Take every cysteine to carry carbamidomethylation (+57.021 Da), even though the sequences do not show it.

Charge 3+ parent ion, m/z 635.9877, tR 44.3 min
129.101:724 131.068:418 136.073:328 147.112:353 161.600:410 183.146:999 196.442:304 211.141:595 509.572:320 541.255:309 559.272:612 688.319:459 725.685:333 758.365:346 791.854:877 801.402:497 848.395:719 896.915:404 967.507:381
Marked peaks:
m/z 183.146: a(2)+
m/z 211.141: b(2)+
m/z 559.272: y(5)+
m/z 688.319: y(6)+
m/z 791.854: y(14)++
m/z 801.402: y(7)+
m/z 848.395: y(15)++
m/z 896.915: y(16)++
First choice: IPLGESHFSHLEPTEGR
ID confidence: probable
PTMs: none; Molecular formula: C84H128N24O27; Precursor error: +1.7 ppm; Share of listed intensity explained: 55%; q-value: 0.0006; Residues the ladder does not order: G4-H10, P13-R17

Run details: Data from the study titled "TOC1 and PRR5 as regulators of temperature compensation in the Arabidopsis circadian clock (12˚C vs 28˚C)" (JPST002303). Sample from Arabidopsis thaliana. Proteins were proteolysed with trypsin. MS2 spectra: HCD, acquired on Orbitrap Exploris 480.